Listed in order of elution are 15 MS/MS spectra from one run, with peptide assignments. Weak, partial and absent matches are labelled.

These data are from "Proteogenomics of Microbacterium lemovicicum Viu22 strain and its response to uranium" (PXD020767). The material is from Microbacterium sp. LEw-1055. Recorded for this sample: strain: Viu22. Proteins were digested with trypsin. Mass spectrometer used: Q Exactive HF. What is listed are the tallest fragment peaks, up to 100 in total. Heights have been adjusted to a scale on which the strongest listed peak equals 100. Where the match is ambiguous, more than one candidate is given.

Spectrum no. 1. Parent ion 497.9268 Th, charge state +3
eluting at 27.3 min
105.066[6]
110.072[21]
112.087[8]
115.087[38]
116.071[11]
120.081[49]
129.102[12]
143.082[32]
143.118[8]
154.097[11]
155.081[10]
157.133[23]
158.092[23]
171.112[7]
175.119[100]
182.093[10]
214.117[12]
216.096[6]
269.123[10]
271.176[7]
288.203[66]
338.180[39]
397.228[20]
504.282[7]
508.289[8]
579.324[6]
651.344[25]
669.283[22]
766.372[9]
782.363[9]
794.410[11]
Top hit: unknown

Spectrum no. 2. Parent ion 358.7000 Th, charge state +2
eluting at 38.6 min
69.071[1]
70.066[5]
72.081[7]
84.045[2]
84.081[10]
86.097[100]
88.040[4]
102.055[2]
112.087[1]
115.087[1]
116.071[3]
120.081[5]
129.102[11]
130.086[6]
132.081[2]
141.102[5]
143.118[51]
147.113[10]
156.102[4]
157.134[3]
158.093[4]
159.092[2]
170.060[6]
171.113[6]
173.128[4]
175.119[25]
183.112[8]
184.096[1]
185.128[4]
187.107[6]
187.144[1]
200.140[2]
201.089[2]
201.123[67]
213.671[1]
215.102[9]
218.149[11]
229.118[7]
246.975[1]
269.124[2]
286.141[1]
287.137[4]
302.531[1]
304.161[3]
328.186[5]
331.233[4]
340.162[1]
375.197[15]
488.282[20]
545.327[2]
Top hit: unknown

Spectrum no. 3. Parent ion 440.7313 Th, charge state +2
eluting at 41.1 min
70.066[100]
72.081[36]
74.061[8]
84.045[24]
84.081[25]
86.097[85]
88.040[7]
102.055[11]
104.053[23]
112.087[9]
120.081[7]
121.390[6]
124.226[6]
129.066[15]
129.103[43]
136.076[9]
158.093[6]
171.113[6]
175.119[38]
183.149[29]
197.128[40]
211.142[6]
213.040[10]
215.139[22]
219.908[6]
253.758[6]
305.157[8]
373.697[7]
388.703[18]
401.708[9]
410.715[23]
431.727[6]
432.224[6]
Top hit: no confident match

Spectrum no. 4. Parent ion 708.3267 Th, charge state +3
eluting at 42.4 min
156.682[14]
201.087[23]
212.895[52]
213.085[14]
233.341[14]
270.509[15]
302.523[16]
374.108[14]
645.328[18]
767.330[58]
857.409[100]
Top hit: HIGASDADVEAEAPDAEAAQR 0.60; else something else 0.40
Peaks accounted for: y6 at 645.328; y8 at 857.409; b8 at 767.330; internal-EA at 201.087; internal-PD at 213.085

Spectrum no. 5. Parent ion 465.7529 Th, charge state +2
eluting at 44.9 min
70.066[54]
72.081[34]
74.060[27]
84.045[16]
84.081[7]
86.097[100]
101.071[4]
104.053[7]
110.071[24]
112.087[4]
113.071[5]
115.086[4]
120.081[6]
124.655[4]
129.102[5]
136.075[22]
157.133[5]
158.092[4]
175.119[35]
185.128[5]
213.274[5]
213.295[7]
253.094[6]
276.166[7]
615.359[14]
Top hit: no confident match

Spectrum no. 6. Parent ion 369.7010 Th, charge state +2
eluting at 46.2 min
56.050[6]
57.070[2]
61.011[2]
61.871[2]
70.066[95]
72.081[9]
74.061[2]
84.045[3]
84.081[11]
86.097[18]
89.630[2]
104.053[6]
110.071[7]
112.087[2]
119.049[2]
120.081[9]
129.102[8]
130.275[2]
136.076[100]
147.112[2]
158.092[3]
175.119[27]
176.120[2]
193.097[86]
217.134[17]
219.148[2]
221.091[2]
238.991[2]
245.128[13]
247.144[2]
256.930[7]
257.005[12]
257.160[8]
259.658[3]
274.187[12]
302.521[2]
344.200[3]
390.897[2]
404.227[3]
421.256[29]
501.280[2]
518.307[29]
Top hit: no confident match

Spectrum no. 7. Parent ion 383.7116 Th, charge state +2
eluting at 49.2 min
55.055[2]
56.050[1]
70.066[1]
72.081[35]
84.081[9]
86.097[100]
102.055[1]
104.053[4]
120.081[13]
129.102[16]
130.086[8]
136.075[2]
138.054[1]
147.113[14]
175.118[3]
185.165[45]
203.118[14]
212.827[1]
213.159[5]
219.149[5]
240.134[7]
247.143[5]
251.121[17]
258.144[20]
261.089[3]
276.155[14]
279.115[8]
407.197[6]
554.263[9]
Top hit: not identified

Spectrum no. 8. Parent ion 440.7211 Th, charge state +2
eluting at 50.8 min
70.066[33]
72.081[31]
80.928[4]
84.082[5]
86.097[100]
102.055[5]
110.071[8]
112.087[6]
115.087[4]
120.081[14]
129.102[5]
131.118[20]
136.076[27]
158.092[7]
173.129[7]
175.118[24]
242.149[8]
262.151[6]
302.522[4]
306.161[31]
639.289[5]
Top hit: LQAFDMR 0.40; else something else 0.60
Peaks accounted for: y1 at 175.118; y2 at 306.161; y5 at 639.289; b2 at 242.149; y1-NH3 at 158.092; immonium L/I at 86.097; immonium R-NH3 at 112.087; immonium F at 120.081

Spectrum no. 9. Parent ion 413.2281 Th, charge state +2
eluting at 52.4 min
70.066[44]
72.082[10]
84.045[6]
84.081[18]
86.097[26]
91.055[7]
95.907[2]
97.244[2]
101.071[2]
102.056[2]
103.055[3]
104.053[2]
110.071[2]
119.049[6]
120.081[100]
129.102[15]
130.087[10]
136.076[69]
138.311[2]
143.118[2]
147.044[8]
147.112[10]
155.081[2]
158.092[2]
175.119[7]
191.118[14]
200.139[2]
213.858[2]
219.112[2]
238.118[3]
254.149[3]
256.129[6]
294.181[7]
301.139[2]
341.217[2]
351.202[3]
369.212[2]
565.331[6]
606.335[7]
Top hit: YPGTLFK 0.30; else something else 0.70
Peaks accounted for: y1 at 147.112; y2 at 294.181; y5 at 565.331; y1-H2O at 129.102; y1-NH3 at 130.087; internal-PG at 155.081; internal-PGT-H2O at 238.118; internal-PGT at 256.129; internal-PGTL at 369.212; immonium P at 70.066; immonium K-NH3 at 84.081; immonium L/I at 86.097; immonium F at 120.081; immonium Y at 136.076

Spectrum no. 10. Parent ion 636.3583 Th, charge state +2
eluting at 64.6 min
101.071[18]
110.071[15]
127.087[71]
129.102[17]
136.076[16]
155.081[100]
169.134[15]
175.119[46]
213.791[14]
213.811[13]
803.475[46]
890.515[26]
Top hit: GPVQSPTFVIAR 0.90
Peaks accounted for: y1 at 175.119; y7 at 803.475; y8 at 890.515; b2 at 155.081; a2 at 127.087; immonium Q at 101.071

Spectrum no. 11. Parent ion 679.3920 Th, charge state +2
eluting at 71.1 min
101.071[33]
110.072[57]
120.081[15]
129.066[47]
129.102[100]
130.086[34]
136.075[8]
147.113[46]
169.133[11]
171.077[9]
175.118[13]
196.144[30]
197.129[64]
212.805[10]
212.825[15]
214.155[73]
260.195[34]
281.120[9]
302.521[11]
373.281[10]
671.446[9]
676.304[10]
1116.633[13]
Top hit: QISTQEGLQLLK 0.85; else something else 0.15
Peaks accounted for: y1 at 147.113; y2 at 260.195; y3 at 373.281; y6 at 671.446; y10 at 1116.633; y1-H2O at 129.102; y1-NH3 at 130.086; a1 at 101.071; a2 at 214.155

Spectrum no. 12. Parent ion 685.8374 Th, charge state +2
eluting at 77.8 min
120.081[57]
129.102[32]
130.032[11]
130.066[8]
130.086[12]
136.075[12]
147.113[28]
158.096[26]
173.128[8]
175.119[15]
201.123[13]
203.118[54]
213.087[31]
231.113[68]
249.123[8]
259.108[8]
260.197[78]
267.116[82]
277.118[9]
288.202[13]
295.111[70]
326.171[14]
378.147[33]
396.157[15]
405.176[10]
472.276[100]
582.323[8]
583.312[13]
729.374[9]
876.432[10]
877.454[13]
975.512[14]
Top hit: M(ox)FTVFEQPDLK 0.65; else MYTVFEQPDLK 0.20
Another sequence also explains some of the peaks.
Peaks accounted for (best match): y1 at 147.113; y2 at 260.197; y4 at 472.276; y6 at 729.374; y7 at 876.432; y8 at 975.512; b2 at 295.111; b3 at 396.157; y1-H2O at 129.102; y1-NH3 at 130.086; y5-H2O at 582.323; y5-NH3 at 583.312; b2-CH4SO at 231.113; b3-H2O at 378.147; a2 at 267.116; internal-TV-CO at 173.128; internal-TV at 201.123; internal-PD at 213.087; internal-FT at 249.123; internal-FE-H2O at 259.108; internal-FE at 277.118; internal-PDL at 326.171; internal-FEQ at 405.176; immonium F at 120.081

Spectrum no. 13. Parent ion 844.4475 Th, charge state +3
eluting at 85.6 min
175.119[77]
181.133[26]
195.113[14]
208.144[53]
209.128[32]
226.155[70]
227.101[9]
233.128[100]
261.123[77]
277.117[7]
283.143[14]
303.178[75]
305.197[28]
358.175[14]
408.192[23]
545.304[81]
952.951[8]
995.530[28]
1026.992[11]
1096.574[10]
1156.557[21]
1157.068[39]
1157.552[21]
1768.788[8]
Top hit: no confident match

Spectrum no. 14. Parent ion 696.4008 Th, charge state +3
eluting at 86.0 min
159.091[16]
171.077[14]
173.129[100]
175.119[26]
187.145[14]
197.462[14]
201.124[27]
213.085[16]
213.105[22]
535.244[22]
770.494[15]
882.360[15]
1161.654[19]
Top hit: SIVGQAGVTLYEVGTIKPVR 0.60; else something else 0.40
Peaks accounted for: y1 at 175.119; y7 at 770.494; y10 at 1161.654; b2 at 201.124; a2 at 173.129

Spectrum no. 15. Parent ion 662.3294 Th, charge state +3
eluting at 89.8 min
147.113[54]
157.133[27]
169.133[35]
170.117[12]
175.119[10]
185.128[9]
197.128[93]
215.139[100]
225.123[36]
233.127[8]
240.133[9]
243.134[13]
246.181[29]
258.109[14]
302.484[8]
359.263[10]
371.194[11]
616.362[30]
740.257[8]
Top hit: unknown